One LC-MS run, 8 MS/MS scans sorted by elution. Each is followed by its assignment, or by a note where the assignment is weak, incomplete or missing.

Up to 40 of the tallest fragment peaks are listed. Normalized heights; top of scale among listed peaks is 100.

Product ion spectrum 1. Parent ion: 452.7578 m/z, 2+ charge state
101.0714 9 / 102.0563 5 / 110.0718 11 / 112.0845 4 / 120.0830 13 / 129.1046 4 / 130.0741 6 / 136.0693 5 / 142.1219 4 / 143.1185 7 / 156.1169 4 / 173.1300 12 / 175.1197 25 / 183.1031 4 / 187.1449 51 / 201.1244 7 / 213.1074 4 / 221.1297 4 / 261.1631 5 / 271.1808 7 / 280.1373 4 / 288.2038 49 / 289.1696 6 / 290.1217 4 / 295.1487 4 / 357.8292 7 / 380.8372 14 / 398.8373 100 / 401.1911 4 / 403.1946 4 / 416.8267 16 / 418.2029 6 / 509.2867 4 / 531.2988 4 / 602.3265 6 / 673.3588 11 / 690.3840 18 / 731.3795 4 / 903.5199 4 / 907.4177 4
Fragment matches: 175.1197 y1, 187.1449 a2, 271.1808 y2-NH3, 288.2038 y2, 673.3588 y6-NH3, 690.3840 y6
Proposed peptide: TISISDLR - low, 50%

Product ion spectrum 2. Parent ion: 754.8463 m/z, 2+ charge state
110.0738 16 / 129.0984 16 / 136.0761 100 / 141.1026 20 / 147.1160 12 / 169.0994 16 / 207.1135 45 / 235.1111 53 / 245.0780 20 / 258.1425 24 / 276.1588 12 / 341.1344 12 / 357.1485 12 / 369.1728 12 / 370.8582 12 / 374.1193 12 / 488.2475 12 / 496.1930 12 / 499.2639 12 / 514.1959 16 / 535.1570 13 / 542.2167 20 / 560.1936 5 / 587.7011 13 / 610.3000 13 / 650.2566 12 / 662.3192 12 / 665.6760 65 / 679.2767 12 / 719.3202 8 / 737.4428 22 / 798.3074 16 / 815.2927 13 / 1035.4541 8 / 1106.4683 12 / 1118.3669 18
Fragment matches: 136.0761 imm(Y), 207.1135 a2, 235.1111 b2, 258.1425 y2-H2O, 276.1588 y2, 374.1193 internal DEE, 1035.4541 y8
Proposed peptide: YAAPADEEWSIEK - low, 50%

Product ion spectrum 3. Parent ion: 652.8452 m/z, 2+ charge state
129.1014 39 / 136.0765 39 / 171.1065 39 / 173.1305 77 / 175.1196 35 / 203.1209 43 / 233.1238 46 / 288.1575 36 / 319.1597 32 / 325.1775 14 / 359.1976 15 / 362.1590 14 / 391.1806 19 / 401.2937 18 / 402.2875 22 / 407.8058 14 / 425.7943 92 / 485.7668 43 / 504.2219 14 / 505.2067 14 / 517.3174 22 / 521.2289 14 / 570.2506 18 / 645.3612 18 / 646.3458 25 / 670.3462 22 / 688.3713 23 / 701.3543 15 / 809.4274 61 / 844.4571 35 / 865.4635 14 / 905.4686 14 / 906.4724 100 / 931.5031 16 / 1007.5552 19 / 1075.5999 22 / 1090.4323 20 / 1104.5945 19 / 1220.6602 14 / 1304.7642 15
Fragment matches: no assignments
Proposed peptide: unidentified

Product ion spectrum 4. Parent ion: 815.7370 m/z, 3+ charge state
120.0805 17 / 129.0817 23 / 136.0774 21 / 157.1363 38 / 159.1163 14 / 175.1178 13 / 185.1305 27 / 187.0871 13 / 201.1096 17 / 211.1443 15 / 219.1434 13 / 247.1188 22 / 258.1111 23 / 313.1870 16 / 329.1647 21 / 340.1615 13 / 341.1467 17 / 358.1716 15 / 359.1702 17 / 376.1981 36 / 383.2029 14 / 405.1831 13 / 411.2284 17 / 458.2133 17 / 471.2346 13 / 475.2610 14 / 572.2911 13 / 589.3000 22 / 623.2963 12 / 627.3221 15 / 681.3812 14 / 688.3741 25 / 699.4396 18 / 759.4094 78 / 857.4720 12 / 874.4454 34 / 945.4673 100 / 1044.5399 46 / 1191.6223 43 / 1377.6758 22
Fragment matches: 136.0774 imm(Y), 699.4396 y7, 1044.5399 y20(2+)
Proposed peptide: ENNADVQVYTVEPEASPLLTAGK - low, 40%

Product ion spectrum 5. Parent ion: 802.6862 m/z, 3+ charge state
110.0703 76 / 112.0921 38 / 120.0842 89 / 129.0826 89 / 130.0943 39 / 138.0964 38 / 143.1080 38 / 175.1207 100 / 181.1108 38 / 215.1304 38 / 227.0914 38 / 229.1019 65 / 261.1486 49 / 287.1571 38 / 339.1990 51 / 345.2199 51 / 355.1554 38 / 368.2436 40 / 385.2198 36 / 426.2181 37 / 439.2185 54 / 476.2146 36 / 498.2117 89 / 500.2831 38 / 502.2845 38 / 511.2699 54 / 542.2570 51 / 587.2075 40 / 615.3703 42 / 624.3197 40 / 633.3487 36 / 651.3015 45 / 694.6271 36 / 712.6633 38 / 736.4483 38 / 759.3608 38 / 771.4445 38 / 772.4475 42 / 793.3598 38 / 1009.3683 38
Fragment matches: no assignments
Proposed peptide: no peptide assigned

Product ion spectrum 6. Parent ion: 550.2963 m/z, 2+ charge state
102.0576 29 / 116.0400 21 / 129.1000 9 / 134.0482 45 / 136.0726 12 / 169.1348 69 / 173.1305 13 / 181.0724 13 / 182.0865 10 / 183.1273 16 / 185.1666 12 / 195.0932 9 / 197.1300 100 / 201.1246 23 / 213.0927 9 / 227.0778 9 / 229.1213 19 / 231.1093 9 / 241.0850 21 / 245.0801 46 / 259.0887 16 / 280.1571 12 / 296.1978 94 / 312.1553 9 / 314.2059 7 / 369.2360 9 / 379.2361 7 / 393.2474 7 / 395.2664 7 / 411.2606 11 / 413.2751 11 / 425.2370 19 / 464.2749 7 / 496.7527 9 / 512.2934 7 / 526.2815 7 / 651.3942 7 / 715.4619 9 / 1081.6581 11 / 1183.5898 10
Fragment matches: 173.1305 a2, 201.1246 b2, 245.0801 y2-H2O, 296.1978 b3-H2O, 314.2059 b3, 395.2664 b4-H2O, 413.2751 b4, 425.2370 internal PVVE
Proposed peptide: ISLVPVVEED - low, 55%

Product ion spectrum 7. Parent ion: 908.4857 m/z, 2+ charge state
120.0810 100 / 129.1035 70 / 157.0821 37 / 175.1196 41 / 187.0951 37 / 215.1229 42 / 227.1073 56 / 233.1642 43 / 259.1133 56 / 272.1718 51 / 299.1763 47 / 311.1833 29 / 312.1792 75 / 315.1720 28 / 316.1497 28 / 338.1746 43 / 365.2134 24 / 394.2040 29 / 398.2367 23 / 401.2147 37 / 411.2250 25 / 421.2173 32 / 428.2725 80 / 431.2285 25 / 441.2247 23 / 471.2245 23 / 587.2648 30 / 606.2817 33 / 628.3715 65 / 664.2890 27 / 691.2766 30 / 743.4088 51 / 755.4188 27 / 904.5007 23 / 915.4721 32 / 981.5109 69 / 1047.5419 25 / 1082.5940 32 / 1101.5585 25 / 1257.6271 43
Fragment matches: 120.0810 imm(F), 175.1196 y1, 233.1642 a2, 316.1497 internal DSI, 628.3715 y6, 743.4088 y7, 1101.5585 y11
Proposed peptide: LFNALGVSVGDDSIPVGR - fairly high, 85%

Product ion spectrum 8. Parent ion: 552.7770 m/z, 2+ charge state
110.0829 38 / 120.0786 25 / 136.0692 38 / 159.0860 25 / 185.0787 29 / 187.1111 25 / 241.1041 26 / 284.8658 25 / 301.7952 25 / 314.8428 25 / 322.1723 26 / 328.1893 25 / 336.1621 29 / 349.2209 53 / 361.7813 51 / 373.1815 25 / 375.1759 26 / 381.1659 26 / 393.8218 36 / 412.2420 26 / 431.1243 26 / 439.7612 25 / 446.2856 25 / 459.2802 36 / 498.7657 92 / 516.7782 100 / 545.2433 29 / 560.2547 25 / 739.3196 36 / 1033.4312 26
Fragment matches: no assignments
Proposed peptide: no reliable match

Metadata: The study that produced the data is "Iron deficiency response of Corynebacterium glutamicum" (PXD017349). Taxonomy: Corynebacterium glutamicum ATCC 13032. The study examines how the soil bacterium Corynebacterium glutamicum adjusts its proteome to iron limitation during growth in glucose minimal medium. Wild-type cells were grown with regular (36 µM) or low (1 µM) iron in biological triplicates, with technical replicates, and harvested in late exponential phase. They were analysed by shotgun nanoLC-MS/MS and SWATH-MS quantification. Cells disrupted by bead beating; soluble proteins digested in solution with trypsin; ultrafiltered through a 10 kDa filter; nanoLC-MS/MS shotgun (DDA) and SWATH-MS on a TripleTOF 6600. Sample conditions: strain: ATCC 13032; genotype: wild type; material: cells; medium: glucose minimal medium; time: late exponential phase; treatment: regular iron; dose: 36 µM iron. Protease for the digest: trypsin. Data acquired on TripleTOF 6600.